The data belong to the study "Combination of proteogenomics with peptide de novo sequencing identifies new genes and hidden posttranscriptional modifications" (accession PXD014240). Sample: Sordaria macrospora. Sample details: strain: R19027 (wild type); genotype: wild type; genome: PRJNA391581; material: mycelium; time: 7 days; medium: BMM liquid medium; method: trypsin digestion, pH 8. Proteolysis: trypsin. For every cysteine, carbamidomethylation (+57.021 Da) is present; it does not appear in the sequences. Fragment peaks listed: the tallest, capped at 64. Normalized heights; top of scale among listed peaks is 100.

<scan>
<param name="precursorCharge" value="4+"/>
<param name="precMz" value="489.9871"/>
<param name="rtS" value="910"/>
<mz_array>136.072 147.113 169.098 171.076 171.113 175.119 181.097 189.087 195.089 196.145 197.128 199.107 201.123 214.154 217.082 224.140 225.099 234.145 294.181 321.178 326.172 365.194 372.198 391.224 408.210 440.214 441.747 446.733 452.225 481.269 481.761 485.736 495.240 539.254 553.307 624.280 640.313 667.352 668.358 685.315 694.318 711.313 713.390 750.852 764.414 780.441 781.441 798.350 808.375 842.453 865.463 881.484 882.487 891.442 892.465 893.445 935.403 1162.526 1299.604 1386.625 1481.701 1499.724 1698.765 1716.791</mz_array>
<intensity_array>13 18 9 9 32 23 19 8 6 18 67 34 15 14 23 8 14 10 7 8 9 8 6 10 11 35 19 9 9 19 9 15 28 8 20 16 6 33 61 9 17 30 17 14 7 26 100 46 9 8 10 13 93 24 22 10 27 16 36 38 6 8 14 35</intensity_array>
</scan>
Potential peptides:
* QITDISHNLHSSESSSSK: 0.99
Modifications: none | Monoisotopic mass: 1955.9185 Da | Explained intensity: 35% | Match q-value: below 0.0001 | Organism: Sordaria macrospora
Peaks accounted for:
- 147.113: y1
- 214.154: a2
- 224.140: b2-18
- 234.145: y2
- 321.178: y3
- 326.172: b3-17
- 365.194: internal-HNL
- 408.210: y4
- 440.214: b4-18
- 452.225: internal-ISHN
- 485.736: prec-17^4+
- 495.240: y5
- 553.307: b5-18
- 624.280: y6
- 685.315: y13-17^2+
- 711.313: y7
- 798.350: y8
- 891.442: b8-18
- 935.403: y9
- 1162.526: y11
- 1299.604: y12
- 1386.625: y13
- 1481.701: y14-18
- 1499.724: y14
- 1698.765: y16-17